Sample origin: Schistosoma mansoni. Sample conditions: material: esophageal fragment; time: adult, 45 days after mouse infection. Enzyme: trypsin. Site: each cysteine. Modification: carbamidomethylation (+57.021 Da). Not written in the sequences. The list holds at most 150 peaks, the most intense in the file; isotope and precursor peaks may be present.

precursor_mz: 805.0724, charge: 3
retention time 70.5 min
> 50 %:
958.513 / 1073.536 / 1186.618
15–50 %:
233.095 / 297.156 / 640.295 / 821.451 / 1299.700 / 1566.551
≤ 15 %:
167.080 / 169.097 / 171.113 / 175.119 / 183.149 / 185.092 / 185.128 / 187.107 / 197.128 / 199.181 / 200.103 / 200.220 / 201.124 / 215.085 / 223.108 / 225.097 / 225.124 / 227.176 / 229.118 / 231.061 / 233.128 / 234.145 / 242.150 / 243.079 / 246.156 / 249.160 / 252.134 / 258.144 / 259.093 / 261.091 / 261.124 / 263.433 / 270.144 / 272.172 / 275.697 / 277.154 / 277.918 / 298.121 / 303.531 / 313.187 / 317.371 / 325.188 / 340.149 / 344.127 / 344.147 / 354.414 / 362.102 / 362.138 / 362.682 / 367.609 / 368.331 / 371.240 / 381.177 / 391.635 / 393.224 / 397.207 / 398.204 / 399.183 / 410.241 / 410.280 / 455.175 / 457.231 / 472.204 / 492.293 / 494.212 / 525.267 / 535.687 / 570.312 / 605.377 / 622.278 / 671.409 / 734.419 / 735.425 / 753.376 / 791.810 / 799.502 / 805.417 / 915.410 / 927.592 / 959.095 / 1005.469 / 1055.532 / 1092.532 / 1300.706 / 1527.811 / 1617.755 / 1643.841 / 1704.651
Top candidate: EMTPAQIDDILLN(+0.98)HSEIVFAR
ID confidence: 99%
Other candidates: none close
Mods: deamidation on N13
Chemical formula: C106H169N27O35S
Monoisotopic mass: 2412.1995 Da
Share of listed intensity explained: 72%
Bonds covered: 14 of 20
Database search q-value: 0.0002
Order not fixed by the main ion series: E1-M2, P4-D8, D9-I10
Matched peaks:
175.119 y1
246.156 y2
393.224 y3
492.293 y4
605.377 y5
734.419 y6
821.451 y7
958.513 y8
1073.536 y9
1186.618 y10
1299.700 y11
1527.811 y13
261.091 b2
362.138 b3
1055.532 y9-H2O
243.079 b2-H2O
344.127 b3-H2O
233.095 a2
169.097 internal PA
199.181 internal IL-CO
200.103 internal AQ
201.124 internal ID-CO
225.097 internal HS
227.176 internal IL
229.118 internal ID
231.061 internal DD
242.150 internal QI
252.134 internal TPA-H2O
270.144 internal TPA
297.156 internal PAQ
313.187 internal AQI
344.147 internal IDD
398.204 internal TPAQ
410.241 internal PAQI
457.231 internal IDDI
472.204 internal QIDD
525.267 internal PAQID
640.295 internal PAQIDD
735.425 y6 13C
1300.706 y11 13C